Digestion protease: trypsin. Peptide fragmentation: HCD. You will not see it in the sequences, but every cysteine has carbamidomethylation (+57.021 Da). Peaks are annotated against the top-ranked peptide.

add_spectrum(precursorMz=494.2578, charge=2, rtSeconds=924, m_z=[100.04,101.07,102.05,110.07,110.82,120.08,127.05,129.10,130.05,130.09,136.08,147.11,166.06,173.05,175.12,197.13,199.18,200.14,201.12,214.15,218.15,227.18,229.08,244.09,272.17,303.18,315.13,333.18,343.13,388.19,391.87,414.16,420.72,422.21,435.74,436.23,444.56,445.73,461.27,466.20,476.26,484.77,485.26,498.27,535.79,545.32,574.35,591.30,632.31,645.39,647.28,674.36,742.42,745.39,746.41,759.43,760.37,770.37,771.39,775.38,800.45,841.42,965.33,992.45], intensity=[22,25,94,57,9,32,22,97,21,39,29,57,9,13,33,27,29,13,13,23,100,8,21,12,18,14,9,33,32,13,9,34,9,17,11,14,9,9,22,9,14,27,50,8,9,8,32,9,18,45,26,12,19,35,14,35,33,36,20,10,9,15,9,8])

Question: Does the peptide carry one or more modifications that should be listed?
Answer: Yes - acetylation on the N-terminus.

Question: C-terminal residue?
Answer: That is lysine (K).

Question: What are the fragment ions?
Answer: 147.11 = y1 +K, 218.15 = y2 +A, 333.18 = y3 +D, 461.27 = y4 +K, 574.35 = y5 +L, 645.39 = y6 +A, 759.43 = y7 +N, 100.04 = b1 +[Acetyl]-G, 229.08 = b2 +E, 343.13 = b3 +N, 414.16 = b4 +A, 770.37 = b7 +LKD, 129.10 = y1-18, 130.09 = y1-17, 200.14 = y2-18, 201.12 = y2-17, 435.74 = y8-18^2, 436.23 = y8-17^2, 315.13 = a3, 485.26 = prec-18^2, 244.09 = internal EN, 102.05 = imm E

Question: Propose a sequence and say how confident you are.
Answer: [Acetyl]-GENALKDAK
Match confidence: 99%
Not ruled out: none in contention

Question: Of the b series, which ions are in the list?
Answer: b1, b2, b3, b4 and b7.